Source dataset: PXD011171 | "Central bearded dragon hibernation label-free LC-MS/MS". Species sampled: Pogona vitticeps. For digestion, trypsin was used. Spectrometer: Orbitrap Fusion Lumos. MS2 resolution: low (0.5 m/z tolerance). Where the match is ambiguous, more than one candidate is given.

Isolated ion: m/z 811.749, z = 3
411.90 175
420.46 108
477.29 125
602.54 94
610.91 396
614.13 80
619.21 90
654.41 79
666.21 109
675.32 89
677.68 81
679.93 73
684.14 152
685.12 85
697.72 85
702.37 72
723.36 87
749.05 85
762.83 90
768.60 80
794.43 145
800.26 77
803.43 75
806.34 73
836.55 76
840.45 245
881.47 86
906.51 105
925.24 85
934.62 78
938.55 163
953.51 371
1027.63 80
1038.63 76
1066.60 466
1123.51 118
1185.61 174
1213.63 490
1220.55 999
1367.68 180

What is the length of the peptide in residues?
The peptide is 23 residues long.

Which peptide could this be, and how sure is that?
{"RAPEEASVLLFPGQGSQFVGMGR": "99%"}

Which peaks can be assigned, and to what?
- b9++, 477.29
- y12++, 610.91
- b6+, 654.41
- y6+, 666.21
- y13-H2O++ or b13-H2O++, 675.32
- y13++ or b13++, 684.14
- b7-H2O+, 723.36
- y7+, 794.43
- b8+, 840.45
- y8+, 881.47
- y9+, 938.55
- b9+, 953.51
- a10+, 1038.63
- b10+ or y10+, 1066.60
- y11+, 1123.51
- b11+, 1213.63
- y12+, 1220.55
- y13+, 1367.68

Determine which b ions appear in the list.
b6, b8, b9 and b11.

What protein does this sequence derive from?
Malonyl-CoA-acyl carrier protein transacylase, mitochondrial (MCAT, A0A6J0UUC8), residues 58 to 80.